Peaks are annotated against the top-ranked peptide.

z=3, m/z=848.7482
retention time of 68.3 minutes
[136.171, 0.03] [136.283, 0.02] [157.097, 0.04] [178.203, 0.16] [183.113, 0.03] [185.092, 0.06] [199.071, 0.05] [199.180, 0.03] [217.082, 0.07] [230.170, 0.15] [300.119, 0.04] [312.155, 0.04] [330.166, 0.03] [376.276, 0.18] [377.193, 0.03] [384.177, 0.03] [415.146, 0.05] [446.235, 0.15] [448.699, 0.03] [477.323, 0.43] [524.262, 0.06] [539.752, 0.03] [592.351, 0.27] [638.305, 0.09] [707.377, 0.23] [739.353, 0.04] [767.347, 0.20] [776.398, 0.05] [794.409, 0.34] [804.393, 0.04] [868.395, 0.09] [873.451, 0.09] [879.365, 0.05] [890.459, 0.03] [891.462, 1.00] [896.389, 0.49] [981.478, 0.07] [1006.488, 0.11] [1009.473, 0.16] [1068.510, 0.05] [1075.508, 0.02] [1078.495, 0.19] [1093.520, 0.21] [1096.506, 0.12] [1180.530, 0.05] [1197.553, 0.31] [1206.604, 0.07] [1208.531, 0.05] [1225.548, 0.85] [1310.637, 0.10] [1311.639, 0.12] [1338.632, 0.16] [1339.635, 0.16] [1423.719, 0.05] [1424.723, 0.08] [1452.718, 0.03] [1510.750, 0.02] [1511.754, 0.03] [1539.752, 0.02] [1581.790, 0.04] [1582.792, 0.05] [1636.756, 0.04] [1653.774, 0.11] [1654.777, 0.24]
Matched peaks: 376.276 y1 +K(tmt) | 477.323 y2 +T | 592.351 y3 +D | 707.377 y4 +D | 794.409 y5 +S | 891.462 y6 +P | 446.235 y6^2 | 1006.488 y7 +D | 1093.520 y8 +S | 1206.604 y9 +L | 377.193 b3 +RGY | 524.262 b4 +F | 638.305 b5 +N | 767.347 b6 +E | 384.177 b6^2 | 896.389 b7 +E | 448.699 b7^2 | 1009.473 b8 +L | 1096.506 b9 +S | 1225.548 b10 +E | 1338.632 b11 +I | 1653.774 b14 +LSD | 776.398 y5-18 | 873.451 y6-18 | 1075.508 y8-18 | 879.365 b7-17 | 1078.495 b9-18 | 539.752 b9-18^2 | 1208.531 b10-17 | 1636.756 b14-17 | 739.353 a6 | 868.395 a7 | 981.478 a8 | 1068.510 a9 | 1197.553 a10 | 1310.637 a11 | 157.097 PS-28 internal | 185.092 PS internal | 199.071 SE-18 internal | 217.082 SE internal | 300.119 SDP internal | 312.155 ELS-18 internal | 330.166 ELS internal | 415.146 DPSD internal | 230.170 intact tag | 1311.639 a11+i | 1339.635 b11+i
Peptide candidates:
- RGYFNEELSEILSDPSDDTK(tmt) (99%)
Mods: a TMT 6/10/11-plex tag on K20 | Chemical formula: C107[13C]4H171N26[15N]O41 | Calculated monoisotopic mass: 2543.2230 Da | Error: -0.1 ppm | Intensity explained: 88% | Backbone bonds with an ion: 17 of 19 | From protein: Desmoplakin (Dsp, E9Q557) | Position in protein: 2406-2425 | Taxon: Mus musculus

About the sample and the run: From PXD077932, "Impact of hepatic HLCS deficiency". The sample derives from Mus musculus. Sample details: run type: fraction series; material: liver; genotype: Hlcs floxed; time: 24 h fasted; tmt mix: eGFP-injected control and iCre-injected Hlcs liver knockout; fraction: 23. Proteins were proteolysed with trypsin. Instrument: Orbitrap Fusion Lumos (fragmentation by HCD).